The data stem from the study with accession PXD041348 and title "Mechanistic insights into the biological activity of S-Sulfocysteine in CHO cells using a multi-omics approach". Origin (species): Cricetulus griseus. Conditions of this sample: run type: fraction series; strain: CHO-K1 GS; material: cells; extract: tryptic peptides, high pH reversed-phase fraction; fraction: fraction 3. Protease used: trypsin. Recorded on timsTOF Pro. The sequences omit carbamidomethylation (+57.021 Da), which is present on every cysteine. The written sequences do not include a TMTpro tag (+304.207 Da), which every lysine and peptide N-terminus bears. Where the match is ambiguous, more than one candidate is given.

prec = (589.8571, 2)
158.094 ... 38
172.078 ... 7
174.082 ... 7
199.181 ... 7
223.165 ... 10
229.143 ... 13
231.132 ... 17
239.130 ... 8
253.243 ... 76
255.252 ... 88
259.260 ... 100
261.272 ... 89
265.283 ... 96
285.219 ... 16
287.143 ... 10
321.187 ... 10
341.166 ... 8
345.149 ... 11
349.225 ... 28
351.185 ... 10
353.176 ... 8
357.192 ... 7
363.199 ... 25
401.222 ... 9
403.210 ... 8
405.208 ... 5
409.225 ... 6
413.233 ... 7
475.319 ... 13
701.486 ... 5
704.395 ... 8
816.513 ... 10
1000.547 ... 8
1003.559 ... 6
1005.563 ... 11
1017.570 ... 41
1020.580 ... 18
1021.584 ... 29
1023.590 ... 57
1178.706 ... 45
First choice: GILIDTSR
ID confidence: low, 55%
Alternatives: GILLDTSR - very low, 30%
Fragment annotation (first sequence):
158.09: y1-NH3
363.20: y3
475.32: b2
701.49: b4
704.40: y6
816.51: b5
1178.71: precursor